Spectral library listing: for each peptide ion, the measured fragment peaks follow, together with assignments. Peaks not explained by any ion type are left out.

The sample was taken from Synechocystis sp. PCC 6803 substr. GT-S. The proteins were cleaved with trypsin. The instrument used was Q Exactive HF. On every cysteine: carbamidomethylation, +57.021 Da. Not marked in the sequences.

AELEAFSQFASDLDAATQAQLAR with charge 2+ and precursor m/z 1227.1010
175.119 23 y1
201.087 19 b2
243.135 10 EL internal
246.156 24 y2
314.171 35 b3
348.155 6 EAF internal
359.239 24 y3
425.204 7 b4-H2O
443.214 21 b4
461.239 3 LEAF internal
486.257 7 a5
487.300 23 y4
496.237 3 b5-H2O
514.251 29 b5
558.336 33 y5
633.325 12 a6
643.308 3 b6-H2O
661.318 30 b6
686.396 26 y6
730.347 9 b7-H2O
748.352 15 b7
787.443 51 y7
876.408 19 b8
929.515 46 y9
1005.468 7 b9-H2O
1006.476 8 b9-H2O isotope
1023.477 25 b9
1044.544 52 y10
1094.508 14 b10
1157.625 37 y11
1272.657 34 y12
1296.576 3 b12
1341.672 3 y13-H2O
1359.685 91 y13
1409.657 3 b13
1413.699 6 y14-NH3
1430.723 100 y14
1559.781 3 y15-H2O
1577.791 85 y15
1666.751 3 b16
1687.841 3 y16-H2O
1705.851 33 y16
1775.858 8 y17-NH3
1792.879 74 y17
1922.916 7 y18-NH3
2011.003 10 y19
Posterior probability: 0.99